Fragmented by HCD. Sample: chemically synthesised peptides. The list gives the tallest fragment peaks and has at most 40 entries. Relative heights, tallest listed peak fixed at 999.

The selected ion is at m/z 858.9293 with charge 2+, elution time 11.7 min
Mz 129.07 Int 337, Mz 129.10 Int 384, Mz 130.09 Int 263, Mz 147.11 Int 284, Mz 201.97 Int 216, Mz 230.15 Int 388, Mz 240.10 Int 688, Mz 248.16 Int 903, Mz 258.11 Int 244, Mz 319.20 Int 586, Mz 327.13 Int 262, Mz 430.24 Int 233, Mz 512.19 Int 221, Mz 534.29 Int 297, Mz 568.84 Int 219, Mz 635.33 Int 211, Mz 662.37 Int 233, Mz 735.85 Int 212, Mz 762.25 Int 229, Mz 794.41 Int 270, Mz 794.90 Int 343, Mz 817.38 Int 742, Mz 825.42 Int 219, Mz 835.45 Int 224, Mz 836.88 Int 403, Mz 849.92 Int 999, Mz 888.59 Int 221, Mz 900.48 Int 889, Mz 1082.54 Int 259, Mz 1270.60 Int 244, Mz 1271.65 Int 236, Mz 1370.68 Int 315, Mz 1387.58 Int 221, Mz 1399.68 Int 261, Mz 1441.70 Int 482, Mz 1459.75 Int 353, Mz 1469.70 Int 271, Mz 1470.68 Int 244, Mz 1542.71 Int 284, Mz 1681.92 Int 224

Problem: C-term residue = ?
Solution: That is lysine (K).

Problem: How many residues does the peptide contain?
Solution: 16 residues.

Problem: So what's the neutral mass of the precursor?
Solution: Mass (neutral) 1715.844 Da, computed as (m/z − 1.00728) × 2.

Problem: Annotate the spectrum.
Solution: precursor-H2O 2+ 849.92, y2 248.16, y9 900.48, b7 817.38, b2-H2O 240.10, y3 319.20, a14 1441.70, y2-H2O 230.15, y1-H2O 129.10, y14 1459.75, y5 534.29, y1 147.11, b14 1469.70, y15 2+ 794.41, y1-NH3 130.09, b3-H2O 327.13, b10 1082.54, b2 258.11, b12 1270.60, y12 1271.65, y4-NH3 430.24, y6 635.33

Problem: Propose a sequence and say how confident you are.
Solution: EQSTSQRPPATSQATK
Assignment confidence: firm